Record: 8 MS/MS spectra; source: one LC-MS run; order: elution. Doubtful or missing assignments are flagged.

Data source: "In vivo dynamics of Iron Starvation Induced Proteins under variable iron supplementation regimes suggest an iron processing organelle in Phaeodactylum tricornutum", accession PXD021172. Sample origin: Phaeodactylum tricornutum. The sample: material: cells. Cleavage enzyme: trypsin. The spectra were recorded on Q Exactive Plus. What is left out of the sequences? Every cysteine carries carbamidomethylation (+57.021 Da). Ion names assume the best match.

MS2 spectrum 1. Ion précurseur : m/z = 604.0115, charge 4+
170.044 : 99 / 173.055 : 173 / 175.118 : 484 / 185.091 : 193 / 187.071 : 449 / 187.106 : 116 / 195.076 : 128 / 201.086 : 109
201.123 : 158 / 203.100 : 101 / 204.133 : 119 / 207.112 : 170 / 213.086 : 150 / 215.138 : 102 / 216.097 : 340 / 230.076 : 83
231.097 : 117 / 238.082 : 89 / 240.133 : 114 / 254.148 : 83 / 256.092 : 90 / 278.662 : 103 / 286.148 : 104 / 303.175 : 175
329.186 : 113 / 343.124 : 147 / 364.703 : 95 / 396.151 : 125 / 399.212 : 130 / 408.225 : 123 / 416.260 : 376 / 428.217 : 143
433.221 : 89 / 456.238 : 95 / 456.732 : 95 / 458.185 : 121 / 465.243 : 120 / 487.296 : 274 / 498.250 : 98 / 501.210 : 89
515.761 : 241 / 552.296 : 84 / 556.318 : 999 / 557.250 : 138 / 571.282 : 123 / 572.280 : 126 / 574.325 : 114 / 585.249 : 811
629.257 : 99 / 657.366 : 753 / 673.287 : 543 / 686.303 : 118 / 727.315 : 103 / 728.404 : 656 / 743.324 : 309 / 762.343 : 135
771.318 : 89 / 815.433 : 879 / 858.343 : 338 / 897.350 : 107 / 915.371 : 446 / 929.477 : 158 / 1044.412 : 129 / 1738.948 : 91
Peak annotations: -
Peptide candidates: unknown

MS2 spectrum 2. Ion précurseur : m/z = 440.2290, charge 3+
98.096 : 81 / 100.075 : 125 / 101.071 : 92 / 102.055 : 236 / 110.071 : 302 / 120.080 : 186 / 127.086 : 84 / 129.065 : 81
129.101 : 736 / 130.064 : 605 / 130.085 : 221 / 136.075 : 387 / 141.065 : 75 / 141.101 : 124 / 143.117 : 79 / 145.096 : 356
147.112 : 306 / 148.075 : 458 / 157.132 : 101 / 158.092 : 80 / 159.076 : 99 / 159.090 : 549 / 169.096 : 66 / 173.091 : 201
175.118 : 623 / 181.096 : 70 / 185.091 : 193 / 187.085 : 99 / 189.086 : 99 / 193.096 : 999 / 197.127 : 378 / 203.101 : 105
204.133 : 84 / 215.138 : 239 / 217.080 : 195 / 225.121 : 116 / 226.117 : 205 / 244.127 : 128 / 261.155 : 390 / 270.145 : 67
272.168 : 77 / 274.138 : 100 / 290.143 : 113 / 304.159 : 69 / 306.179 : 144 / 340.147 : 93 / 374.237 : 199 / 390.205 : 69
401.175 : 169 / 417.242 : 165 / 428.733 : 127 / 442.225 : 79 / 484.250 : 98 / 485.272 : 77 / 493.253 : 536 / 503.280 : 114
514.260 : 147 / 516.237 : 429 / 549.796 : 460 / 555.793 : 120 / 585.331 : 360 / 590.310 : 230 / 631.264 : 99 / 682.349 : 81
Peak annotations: -
Peptide candidates: none found

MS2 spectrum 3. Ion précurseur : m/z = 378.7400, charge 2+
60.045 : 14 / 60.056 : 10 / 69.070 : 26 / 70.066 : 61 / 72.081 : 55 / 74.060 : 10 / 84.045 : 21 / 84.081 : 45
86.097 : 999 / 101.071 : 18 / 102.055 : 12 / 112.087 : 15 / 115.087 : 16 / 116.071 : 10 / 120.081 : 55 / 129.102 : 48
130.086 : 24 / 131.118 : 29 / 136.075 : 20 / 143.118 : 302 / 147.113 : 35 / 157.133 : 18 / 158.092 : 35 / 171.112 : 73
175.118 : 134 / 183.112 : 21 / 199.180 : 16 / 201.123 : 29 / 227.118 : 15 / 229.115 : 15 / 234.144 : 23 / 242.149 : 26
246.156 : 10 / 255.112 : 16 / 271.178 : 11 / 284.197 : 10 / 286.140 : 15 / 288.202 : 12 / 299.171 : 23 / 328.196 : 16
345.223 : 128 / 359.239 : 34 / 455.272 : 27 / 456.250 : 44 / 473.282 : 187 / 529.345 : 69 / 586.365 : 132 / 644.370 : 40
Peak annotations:
y1	175.118
y2	288.202
y3	345.223
y4	473.282
y5	586.365
b2	171.112
b3	284.197
y1-NH3	158.092
y2-NH3	271.178
y3-NH3	328.196
y4-H2O	455.272
y4-NH3	456.250
a2	143.118
internal-IQ	242.149
internal-IQG	299.171
Q-NH3 immonium	84.045
L/I immonium	86.097
Q immonium	101.071
R-NH3 immonium	112.087
Peptide candidates: {"GLIQGIR": "80%"}

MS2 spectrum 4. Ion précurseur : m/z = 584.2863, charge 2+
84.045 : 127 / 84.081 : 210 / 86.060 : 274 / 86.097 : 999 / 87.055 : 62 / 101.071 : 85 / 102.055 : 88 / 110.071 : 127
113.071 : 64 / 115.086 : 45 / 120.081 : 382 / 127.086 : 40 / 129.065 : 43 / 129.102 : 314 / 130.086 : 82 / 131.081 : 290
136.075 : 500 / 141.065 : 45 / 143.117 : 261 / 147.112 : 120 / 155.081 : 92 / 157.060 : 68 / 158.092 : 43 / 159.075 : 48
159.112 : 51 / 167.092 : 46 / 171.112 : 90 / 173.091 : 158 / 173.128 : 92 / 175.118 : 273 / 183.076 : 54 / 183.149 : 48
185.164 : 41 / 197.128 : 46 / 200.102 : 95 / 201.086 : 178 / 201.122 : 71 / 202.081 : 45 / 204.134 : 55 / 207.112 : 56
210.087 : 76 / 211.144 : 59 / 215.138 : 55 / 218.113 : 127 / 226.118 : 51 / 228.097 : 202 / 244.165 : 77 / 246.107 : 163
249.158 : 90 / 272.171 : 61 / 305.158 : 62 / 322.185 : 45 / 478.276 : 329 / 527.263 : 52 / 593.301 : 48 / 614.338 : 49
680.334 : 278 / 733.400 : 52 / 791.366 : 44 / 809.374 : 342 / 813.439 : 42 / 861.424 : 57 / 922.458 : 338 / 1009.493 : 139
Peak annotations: -
Peptide candidates: no reliable match

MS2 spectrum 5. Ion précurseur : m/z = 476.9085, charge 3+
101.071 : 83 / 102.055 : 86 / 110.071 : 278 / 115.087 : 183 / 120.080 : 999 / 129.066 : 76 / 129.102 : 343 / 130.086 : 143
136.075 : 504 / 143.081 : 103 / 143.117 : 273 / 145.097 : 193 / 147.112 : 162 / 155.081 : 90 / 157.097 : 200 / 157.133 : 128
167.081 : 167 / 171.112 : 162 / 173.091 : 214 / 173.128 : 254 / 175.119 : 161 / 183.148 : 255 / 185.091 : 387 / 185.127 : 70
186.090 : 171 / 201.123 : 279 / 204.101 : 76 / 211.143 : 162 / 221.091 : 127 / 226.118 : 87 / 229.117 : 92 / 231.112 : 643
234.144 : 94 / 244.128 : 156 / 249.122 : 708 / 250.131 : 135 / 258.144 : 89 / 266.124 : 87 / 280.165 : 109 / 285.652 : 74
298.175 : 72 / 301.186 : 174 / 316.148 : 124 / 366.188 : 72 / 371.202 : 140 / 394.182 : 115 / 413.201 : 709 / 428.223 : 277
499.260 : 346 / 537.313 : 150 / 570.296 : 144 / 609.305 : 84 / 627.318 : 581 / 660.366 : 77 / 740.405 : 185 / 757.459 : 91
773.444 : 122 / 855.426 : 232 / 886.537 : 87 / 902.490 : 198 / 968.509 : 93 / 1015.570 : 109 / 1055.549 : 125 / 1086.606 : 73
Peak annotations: -
Peptide candidates: not identified

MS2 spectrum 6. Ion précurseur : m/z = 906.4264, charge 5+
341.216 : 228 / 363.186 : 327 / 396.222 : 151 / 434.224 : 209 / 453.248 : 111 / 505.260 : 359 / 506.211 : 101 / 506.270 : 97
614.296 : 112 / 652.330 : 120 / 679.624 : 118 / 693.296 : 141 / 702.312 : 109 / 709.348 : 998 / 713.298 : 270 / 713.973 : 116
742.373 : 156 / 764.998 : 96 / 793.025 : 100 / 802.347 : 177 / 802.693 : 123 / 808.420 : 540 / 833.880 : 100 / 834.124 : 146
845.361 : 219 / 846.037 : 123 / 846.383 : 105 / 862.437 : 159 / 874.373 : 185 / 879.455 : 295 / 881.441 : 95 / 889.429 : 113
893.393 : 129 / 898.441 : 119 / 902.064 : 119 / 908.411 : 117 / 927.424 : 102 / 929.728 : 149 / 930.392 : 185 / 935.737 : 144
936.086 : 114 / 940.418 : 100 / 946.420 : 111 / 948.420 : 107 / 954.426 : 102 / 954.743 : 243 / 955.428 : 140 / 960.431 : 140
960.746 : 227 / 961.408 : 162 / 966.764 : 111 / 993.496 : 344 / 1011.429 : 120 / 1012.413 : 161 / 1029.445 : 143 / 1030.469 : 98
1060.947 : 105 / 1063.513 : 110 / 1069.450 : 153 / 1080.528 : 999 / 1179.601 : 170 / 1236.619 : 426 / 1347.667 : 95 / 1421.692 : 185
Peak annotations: -
Peptide candidates: unassigned

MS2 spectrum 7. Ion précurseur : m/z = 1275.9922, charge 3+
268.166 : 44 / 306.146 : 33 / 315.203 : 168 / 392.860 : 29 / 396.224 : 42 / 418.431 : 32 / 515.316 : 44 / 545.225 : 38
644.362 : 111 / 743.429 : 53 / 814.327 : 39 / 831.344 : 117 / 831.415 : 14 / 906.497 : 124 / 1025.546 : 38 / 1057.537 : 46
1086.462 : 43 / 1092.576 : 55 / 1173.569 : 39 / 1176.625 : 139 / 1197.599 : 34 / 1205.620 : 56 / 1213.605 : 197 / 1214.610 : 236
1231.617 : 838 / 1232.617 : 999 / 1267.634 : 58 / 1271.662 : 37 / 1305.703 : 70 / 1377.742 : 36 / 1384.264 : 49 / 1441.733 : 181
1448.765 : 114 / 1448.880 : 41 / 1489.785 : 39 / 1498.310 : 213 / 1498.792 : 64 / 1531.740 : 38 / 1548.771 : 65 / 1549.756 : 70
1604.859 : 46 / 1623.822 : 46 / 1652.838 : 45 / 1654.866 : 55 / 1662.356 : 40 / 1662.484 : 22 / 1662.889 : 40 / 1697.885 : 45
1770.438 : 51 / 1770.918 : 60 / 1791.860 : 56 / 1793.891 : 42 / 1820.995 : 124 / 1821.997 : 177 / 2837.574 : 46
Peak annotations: -
Peptide candidates: no peptide assigned

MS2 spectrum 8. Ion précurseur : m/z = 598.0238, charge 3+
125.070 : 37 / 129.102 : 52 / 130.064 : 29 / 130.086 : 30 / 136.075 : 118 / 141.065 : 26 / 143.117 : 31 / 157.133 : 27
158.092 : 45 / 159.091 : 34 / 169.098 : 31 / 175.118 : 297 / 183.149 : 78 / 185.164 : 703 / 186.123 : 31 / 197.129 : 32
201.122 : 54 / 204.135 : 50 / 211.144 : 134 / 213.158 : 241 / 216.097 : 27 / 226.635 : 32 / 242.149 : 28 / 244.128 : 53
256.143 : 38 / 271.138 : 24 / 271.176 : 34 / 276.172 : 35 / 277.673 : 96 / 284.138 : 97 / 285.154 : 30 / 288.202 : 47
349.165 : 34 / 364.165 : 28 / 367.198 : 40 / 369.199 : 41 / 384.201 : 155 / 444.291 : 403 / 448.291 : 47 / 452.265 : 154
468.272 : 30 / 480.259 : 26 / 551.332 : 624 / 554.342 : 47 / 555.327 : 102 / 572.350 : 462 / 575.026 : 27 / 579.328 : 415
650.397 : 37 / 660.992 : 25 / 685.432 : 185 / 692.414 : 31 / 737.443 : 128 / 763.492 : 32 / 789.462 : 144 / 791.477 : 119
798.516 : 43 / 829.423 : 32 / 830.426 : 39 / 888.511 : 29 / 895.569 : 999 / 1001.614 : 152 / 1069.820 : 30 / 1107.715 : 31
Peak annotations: -
Peptide candidates: no peptide assigned